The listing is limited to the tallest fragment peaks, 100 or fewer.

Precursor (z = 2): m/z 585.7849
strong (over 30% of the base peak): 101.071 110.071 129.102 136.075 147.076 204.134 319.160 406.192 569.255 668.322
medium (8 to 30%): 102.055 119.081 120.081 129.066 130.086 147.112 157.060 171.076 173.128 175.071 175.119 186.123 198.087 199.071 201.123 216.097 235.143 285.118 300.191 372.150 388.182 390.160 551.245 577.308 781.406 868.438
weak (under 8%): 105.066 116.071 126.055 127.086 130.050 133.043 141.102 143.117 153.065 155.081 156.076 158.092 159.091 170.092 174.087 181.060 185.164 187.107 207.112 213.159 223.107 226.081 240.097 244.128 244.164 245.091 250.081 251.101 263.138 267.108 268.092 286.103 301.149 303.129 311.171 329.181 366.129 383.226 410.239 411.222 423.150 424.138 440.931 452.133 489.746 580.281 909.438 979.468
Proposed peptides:
* SSQSLVYSDGK (prob. 99%)
Formula: C49H79N13O20; Precursor mass error: -1.0 ppm; Intensity explained: 74%; Backbone bonds with an ion: 9 of 10; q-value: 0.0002; Observed mass: 1169.555 Da; Order not shown by the fragments: none
Fragment ions:
y1	147.11
y2	204.13
y3	319.16
y4	406.19
y5	569.26
y6	668.32
y7	781.41
y8	868.44
b2	175.07
b3	303.13
b4	390.16
y1-H2O	129.10
y1-NH3	130.09
y2-H2O	186.12
y2-NH3	187.11
y3-H2O	301.15
y4-H2O	388.18
y5-H2O	551.25
y9-NH3	979.47
y9-H2O²⁺	489.75
b2-H2O	157.06
b3-H2O	285.12
b3-NH3	286.10
b4-H2O	372.15
a2	147.08
int(SL-CO)	173.13
int(LV-CO)	185.16
int(SQ-H2O)	198.09
int(SL)	201.12
int(LV)	213.16
int(SQ)	216.10
int(YS-CO)	223.11
int(VY-CO)	235.14
int(YS)	251.10
int(VY)	263.14
int(SLV)	300.19
int(QSL-H2O)	311.17
int(QSL)	329.18
int(YSD)	366.13
int(YSDG)	423.15
imm. Q	101.07
imm. Y	136.08

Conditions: This one is from Rattus norvegicus. Proteins were proteolysed with trypsin.